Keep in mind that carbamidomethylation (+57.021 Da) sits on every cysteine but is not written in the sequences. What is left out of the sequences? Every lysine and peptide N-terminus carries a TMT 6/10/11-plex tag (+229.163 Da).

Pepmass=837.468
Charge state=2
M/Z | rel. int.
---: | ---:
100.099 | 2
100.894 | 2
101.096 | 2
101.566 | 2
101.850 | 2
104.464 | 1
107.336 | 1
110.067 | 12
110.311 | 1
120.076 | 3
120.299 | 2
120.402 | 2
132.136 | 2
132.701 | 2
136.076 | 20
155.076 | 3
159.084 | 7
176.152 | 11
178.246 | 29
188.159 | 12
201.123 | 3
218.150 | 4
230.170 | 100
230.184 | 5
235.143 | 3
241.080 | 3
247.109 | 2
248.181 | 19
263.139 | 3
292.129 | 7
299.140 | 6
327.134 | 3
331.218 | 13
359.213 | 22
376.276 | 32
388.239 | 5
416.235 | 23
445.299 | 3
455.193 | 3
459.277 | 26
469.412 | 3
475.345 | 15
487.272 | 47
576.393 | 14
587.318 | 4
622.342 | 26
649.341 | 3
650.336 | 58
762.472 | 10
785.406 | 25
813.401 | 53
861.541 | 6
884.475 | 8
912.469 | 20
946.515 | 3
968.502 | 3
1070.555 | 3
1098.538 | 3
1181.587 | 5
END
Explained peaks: 136.076 [immonium Y]; 201.123 [int(TV)]; 230.170 [whole tag]; 235.143 [int(YV-CO)]; 263.139 [int(YV)]; 292.129 [int(GAY)]; 299.140 [int(YY-CO)]; 327.134 [int(YY)]; 331.218 [a1]; 359.213 [b1]; 376.276 [y1]; 388.239 [a2]; 416.235 [b2]; 455.193 [int(GAYY)]; 459.277 [a3]; 475.345 [y2]; 487.272 [b3]; 576.393 [y3]; 622.342 [a4]; 650.336 [b4]; 762.472 [y4]; 785.406 [a5]; 813.401 [b5]; 861.541 [y5]; 884.475 [a6]; 912.469 [b6]; 1070.555 [a7]; 1098.538 [b7]; 1181.587 [b8-H2O]
Possible peptides:
1. EGAYYVWTVK (confident, 99%)
Elemental formula: C75[13C]8H122N14[15N]2O20 | Calculated mass: 1672.9230 Da | Matched intensity: 79% | Backbone bonds with an ion: 9 of 9 | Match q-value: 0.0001 | Source protein: Spermatogenesis-associated protein 20 (SPATA20, Q8TB22) | Species: Homo sapiens | Observed mass: 1672.921 Da | Order not fixed by the main ion series: none

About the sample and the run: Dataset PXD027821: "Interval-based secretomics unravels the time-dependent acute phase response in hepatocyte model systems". The specimen is from Homo sapiens. Conditions of this sample: material: secretome (cell culture supernatant). The digest was prepared with trypsin. Measurements were performed with Q Exactive as the instrument.